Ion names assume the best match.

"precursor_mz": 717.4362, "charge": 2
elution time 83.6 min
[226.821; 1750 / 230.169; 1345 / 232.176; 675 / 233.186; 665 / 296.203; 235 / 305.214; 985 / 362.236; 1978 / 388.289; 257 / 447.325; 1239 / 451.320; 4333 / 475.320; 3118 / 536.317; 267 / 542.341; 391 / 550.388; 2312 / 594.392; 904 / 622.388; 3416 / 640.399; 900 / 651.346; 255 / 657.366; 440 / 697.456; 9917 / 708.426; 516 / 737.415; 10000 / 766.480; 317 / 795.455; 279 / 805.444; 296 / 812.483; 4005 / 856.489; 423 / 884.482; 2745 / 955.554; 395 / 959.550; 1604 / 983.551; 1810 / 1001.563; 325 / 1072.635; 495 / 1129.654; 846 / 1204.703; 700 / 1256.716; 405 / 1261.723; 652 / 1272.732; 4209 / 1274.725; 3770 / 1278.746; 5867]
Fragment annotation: tag ion at 305.21 | b1 at 362.24 | a2 at 447.33 | y1 at 451.32 | b2 at 475.32 | y2 at 550.39 | a3 at 594.39 | b3 at 622.39 | y3 at 697.46 | prec-H2O++ at 708.43 | b4 at 737.42 | y4-NH3 at 795.46 | y4 at 812.48 | a5 at 856.49 | b5 at 884.48 | a6 at 955.55 | y5 at 959.55 | b6 at 983.55 | y6 at 1072.64
Assignment: (tmtpro)-GLFN(deam)FVK(tmtpro)
Reliability: near certain
Modified residues: a TMTpro tag on the N-terminus, deamidation on N4 and a TMTpro tag on K7
Molecular formula: C57[13C]14H110N10[15N]4O16
Calculated monoisotopic mass: 1432.8575 Da
Mass error: +0.2 ppm
Explained intensity: 67%
Bond coverage: 6 of 6
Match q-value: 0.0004

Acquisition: The proteins underwent trypsin digestion. Instrument | Orbitrap Fusion Lumos.